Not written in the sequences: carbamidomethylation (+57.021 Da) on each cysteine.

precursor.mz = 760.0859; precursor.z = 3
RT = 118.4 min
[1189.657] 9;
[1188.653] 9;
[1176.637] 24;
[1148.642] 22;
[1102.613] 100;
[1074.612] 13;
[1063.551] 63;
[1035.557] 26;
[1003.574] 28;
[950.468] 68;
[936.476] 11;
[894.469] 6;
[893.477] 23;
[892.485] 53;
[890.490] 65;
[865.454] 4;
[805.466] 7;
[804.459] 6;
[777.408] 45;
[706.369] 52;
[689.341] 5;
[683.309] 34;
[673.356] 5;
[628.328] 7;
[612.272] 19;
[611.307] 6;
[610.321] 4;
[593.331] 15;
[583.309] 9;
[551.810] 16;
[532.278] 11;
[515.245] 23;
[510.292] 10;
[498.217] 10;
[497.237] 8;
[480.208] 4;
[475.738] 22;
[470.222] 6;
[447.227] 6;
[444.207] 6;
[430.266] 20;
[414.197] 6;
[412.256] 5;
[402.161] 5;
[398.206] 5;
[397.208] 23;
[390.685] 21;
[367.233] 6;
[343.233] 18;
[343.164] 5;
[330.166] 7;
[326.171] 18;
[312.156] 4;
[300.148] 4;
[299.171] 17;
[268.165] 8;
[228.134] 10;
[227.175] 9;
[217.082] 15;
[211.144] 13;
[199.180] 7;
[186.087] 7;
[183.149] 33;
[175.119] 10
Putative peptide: NRPEDAPIGLIPIDAIYSPVK - very high, 99%
Theoretical neutral mass: 2277.2369 Da
Mass error: -0.4 ppm
Share of listed intensity explained: 54%
Bond coverage: 10 of 20
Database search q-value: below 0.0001
From protein: DNA-directed RNA polymerase subunit alpha (rpoA, Q5LW32)
Protein positions: 160-180
Protein's organism: Ruegeria pomeroyi
Order not shown by the fragments: N1-D5, P12-I16, P19-K21
Fragment matches: 183.149 internal PI-CO | 199.180 internal LI-CO | 211.144 internal PI | 227.175 internal LI | 268.165 internal PIG | 326.171 internal PID | 343.233 y3 | 390.685 b7++ | 397.208 internal DAPI | 412.256 y4-H2O | 430.266 y4 | 447.227 b8++ | 475.738 b9++ | 510.292 internal PIDAI | 532.278 b10++ | 551.810 y10++ | 593.331 y5 | 612.272 b5 | 673.356 internal PIDAIY | 683.309 b6 | 950.468 b9 | 1035.557 a10 | 1063.551 b10 | 1102.613 y10 | 1148.642 a11 | 1176.637 b11

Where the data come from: Organisms in this study: Alteromonas macleodii and Ruegeria pomeroyi DSS-3. The sample: strain: DSS-3; material: cells; medium: glucose + acetate. Enzyme: trypsin. Spectrometer: Orbitrap Fusion.